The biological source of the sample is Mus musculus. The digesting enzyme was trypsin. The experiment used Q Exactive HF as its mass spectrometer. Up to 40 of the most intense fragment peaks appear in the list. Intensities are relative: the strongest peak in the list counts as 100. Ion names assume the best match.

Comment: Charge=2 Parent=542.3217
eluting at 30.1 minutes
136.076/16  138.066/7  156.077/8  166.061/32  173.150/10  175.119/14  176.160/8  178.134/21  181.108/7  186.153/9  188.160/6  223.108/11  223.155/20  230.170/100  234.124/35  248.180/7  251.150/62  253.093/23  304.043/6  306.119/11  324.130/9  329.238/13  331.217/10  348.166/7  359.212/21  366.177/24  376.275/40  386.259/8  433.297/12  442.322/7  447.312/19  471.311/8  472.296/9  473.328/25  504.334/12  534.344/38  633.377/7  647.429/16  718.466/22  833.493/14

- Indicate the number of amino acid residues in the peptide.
  It has 8 residues.

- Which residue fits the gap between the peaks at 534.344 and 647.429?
  Observed 113.085, residue mass 113.084, matched to leucine or isoleucine (L/I).

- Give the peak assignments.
  223.155 [a(2)], 230.170 [intact tag], 251.150 [b(2)], 324.130 [internal-HDA], 348.166 [b(3)-H2O], 366.177 [b(3)], 376.275 [y(1)], 447.312 [y(2)], 534.344 [y(3)], 647.429 [y(4)], 718.466 [y(5)], 833.493 [y(6)]

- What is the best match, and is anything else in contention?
  LHDALSAK(+229.16)
Match probability: 99%
Lower-ranked matches: n/a

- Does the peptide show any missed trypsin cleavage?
  No missed cleavages.

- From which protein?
  Fumarate hydratase, mitochondrial (Fh, P97807), residues 211 to 218.